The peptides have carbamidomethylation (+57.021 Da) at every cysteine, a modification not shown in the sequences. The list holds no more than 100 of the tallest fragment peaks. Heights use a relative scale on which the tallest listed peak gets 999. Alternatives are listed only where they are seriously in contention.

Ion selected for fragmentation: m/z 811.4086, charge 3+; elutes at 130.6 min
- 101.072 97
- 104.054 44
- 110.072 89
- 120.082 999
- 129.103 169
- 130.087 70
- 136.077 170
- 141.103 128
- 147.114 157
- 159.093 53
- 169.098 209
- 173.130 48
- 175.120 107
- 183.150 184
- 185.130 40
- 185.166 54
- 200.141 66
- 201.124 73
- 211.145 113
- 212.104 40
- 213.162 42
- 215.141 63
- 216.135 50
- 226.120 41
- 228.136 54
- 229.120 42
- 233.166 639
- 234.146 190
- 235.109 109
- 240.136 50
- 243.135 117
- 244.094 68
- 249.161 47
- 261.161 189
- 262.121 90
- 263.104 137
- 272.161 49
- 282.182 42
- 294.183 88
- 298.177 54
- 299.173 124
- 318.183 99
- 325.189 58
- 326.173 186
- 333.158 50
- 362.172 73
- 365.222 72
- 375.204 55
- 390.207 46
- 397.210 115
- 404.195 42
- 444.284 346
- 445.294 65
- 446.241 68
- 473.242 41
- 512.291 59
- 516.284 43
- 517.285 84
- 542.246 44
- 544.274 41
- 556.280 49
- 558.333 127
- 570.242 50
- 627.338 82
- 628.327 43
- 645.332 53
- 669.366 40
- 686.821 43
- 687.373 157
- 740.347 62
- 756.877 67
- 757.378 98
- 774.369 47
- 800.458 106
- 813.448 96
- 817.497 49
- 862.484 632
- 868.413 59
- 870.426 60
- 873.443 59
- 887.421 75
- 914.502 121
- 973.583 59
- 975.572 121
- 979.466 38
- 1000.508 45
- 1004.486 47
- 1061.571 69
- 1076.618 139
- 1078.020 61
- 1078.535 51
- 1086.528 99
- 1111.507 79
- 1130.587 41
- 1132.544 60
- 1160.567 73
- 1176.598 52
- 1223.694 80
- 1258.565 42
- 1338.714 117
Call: IFGFNNHGIQQDFNIENPLSK - 0.99
Mods: none
Monoisotopic mass: 2431.1921 Da
Error: +4.9 ppm
Matched intensity: 43%
Bond coverage: 13 of 20
From protein: Phosphatidylinositol 4-phosphate-binding protein (GGA2, A0A1D8PCX6)
Position in protein: 538-558
Taxon: Candida albicans
Order taken from the database: I1-F2, F4-G8, P18-L19
Matched peaks:
Imm-F: 120.082
a2+: 233.166
y4+: 444.284
y2+: 234.146
b2+: 261.161
y1-H2O+: 129.103
y6+: 687.373
y1+: 147.114
y5+: 558.333
internal-GIQ: 299.173
y8+: 914.502
y7+: 800.458
y19++: 1086.528
b3+: 318.183
Imm-Q: 101.072
Imm-H: 110.072
b8+: 887.421
y1-NH3+: 130.087
y9+: 1061.571
y19-NH3++: 1078.020
internal-NPL: 325.189
internal-FNI: 375.204
internal-PLS: 298.177
y10+: 1176.598
y2-H2O+: 216.135
b10-NH3++: 556.280
b9+: 1000.508
y6-H2O+: 669.366

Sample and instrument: The sample material stems from Candida albicans. Sample conditions: material: isolated mitochondria; extract: FASP trypsin digest. Enzyme used for proteolysis: trypsin. Setup: LTQ Orbitrap Elite, HCD.